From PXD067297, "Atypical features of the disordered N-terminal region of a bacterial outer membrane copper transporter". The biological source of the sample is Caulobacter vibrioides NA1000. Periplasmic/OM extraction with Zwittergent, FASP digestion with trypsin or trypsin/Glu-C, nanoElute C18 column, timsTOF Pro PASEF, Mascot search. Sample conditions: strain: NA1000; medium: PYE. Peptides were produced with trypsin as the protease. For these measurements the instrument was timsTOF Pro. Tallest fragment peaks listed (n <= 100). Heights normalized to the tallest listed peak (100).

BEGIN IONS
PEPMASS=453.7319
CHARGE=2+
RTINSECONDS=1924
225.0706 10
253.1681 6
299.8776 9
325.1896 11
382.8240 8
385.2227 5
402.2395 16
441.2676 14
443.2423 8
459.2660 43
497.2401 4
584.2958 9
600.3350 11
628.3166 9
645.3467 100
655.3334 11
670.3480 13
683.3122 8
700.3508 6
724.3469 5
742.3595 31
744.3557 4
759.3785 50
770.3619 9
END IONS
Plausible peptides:
  FNWGNLR (prob. 0.99)
Modifications: none
Source protein: Phosphatidate cytidylyltransferase (CCNA_01995, A0A0H3C7X9)
Position in protein: 16-22
Peak labels: {"645.3467": "y5", "759.3785": "y6", "459.2660": "y4", "742.3595": "y6-NH3", "402.2395": "y3", "628.3166": "y5-NH3", "385.2227": "y3-NH3"}